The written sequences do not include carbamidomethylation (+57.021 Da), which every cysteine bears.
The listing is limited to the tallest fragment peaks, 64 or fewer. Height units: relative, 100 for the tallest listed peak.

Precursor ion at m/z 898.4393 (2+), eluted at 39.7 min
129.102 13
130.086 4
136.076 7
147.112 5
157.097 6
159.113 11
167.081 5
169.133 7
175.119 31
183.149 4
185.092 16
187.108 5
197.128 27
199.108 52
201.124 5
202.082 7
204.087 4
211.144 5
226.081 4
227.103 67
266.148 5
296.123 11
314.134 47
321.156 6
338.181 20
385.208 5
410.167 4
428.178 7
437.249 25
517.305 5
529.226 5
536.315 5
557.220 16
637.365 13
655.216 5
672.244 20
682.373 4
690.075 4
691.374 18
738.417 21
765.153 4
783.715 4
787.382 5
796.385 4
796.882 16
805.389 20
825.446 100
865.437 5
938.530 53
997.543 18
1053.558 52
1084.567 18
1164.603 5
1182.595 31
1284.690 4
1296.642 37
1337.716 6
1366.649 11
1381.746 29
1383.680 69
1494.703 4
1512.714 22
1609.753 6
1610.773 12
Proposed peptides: {"VSPESNEDISTTVVYR": "near certain, 99%"}
Modified residues: none
Precursor error: +0.3 ppm
Cleavages seen: 14 of 15
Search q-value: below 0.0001
Fragment assignments:
- 136.076: imm. Y
- 157.097: internal-SP-CO
- 159.113: a2
- 167.081: internal-SP-H2O
- 175.119: y1
- 185.092: internal-SP
- 187.108: b2
- 199.108: internal-PE-CO
- 201.124: internal-IS
- 202.082: internal-SN
- 227.103: internal-PE
- 266.148: b3-H2O
- 296.123: internal-SPE-H2O
- 314.134: internal-SPE
- 321.156: y2-NH3
- 338.181: y2
- 428.178: internal-PESN
- 437.249: y3
- 536.315: y4
- 557.220: internal-PESNE
- 637.365: y5
- 672.244: internal-PESNED
- 738.417: y6
- 796.385: y14-H2O++
- 796.882: y14-NH3++
- 805.389: y14++
- 825.446: y7
- 938.530: y8
- 1053.558: y9
- 1182.595: y10
- 1296.642: y11
- 1366.649: y12-NH3
- 1383.680: y12
- 1494.703: y13-H2O
- 1512.714: y13

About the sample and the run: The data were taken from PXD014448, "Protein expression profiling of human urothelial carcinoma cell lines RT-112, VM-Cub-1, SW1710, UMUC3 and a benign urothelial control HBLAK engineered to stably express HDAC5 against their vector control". Derived from Homo sapiens. Conditions of this sample: strain: RT-112; material: cultured cells; genotype: HDAC5 overexpression (lentiviral); health: urothelial carcinoma; medium: DMEM GlutaMAX with 10% fetal calf serum. Proteolysis was carried out with trypsin. Spectra were recorded on Q Exactive using HCD fragmentation.